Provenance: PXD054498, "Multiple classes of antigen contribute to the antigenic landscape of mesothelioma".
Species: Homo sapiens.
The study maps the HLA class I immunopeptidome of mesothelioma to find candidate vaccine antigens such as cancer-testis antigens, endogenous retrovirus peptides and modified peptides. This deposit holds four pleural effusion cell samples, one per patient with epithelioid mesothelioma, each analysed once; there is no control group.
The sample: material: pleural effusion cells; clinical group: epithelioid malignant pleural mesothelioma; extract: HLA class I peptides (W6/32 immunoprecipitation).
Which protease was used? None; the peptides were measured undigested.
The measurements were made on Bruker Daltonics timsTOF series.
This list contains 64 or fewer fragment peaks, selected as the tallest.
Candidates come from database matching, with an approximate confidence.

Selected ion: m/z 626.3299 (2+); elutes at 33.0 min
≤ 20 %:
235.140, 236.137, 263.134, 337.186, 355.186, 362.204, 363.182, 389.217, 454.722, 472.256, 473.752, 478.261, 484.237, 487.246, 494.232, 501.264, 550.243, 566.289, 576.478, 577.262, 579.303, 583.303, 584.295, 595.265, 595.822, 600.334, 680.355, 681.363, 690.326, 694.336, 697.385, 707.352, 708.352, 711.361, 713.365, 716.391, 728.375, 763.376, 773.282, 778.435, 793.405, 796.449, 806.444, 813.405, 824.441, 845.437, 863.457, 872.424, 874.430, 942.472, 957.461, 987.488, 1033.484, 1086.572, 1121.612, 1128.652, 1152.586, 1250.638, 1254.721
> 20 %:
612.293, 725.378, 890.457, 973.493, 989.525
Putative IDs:
  VYVPKEEQLF: 99%
Molecular formula: C60H90N12O17 | Monoisotopic mass: 1250.6547 Da | Precursor mass error: -7.5 ppm | Protein: Torsin-3A (TOR3A, Q9H497)
Fragment assignments:
793.405,y6
890.457,y7
989.525,y8
1152.586,y9
263.134,b2
362.204,b3
716.391,b6
845.437,b7
973.493,b8
487.246,b8++
1086.572,b9
389.217,y3-H2O
235.140,a2
484.237,PKEE internal
612.293,PKEEQ internal
725.378,PKEEQL internal